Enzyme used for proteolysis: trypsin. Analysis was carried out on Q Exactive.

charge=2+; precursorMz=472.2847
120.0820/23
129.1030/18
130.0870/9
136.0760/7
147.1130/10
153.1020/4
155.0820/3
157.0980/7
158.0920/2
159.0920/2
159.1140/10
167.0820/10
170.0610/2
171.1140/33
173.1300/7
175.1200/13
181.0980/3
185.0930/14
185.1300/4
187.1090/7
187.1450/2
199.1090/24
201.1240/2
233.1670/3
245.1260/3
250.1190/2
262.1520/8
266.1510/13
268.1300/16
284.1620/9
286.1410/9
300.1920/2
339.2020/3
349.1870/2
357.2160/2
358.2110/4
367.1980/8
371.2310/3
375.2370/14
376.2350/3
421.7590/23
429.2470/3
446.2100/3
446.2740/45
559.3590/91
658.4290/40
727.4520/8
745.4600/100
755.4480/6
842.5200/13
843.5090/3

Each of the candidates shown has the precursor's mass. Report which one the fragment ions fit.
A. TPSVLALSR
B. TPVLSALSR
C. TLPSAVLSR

Answer: A

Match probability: 0.99
Peak identities: 157.10 is int PS-28 | 158.09 is y1-17 | 159.11 is int SV-28 | 167.08 is int PS-18 | 171.11 is a2 | 173.13 is int LS-28 | 175.12 is y1 | 181.10 is b2-18 | 185.09 is int PS | 185.13 is int LA | 187.11 is int SV | 199.11 is b2 | 201.12 is int LS | 245.13 is y2-17 | 262.15 is y2 | 266.15 is int PSV-18 | 268.13 is b3-18 | 284.16 is int PSV | 286.14 is b3 | 300.19 is int SVL | 358.21 is y3-17 | 367.20 is b4-18 | 371.23 is int SVLA | 375.24 is y3 | 421.76 is y8^2+ | 429.25 is y4-17 | 446.27 is y4 | 559.36 is y5 | 658.43 is y6 | 727.45 is y7-18 | 745.46 is y7 | 842.52 is y8